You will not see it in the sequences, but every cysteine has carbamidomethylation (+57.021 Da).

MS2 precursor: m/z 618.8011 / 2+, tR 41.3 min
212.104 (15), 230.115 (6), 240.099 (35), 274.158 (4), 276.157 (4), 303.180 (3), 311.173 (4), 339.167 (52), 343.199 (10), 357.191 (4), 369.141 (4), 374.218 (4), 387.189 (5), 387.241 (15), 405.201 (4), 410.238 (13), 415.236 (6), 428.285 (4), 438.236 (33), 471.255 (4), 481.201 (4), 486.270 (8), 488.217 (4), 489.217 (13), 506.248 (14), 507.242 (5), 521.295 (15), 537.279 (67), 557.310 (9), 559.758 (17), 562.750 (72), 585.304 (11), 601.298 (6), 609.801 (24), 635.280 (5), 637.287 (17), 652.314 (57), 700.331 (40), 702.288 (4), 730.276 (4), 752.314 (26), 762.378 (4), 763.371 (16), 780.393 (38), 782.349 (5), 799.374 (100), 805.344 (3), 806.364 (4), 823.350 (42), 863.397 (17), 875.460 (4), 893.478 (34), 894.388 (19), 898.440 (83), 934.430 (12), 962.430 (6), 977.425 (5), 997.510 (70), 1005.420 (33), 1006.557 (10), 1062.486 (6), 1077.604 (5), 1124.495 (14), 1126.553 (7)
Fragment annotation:
303.18 y2 +QR
374.22 y3 +A
537.28 y4 +Y
652.31 y5 +D
799.37 y6 +F
898.44 y7 +V
997.51 y8 +V
240.10 b2 +QE[Dehydrated]
339.17 b3 +V
438.24 b4 +V
585.30 b5 +F
700.33 b6 +D
863.40 b7 +Y
934.43 b8 +A
1062.49 b9 +Q
357.19 y3-NH3
635.28 y5-NH3
782.35 y6-NH3
212.10 a2
311.17 a3
410.24 a4
557.31 a5
609.80 precursor-H2O^2+
Top candidate: QE[Dehydrated]VVFDYAQR
Est. probability: 75%
Lower-ranked matches: none of these (prob. 25%)

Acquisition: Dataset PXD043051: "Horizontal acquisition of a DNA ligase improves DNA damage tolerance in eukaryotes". The sample was taken from Adineta vaga. Experimental condition: material: whole animal soluble protein extract. The protease here was trypsin. Acquired on timsTOF Pro.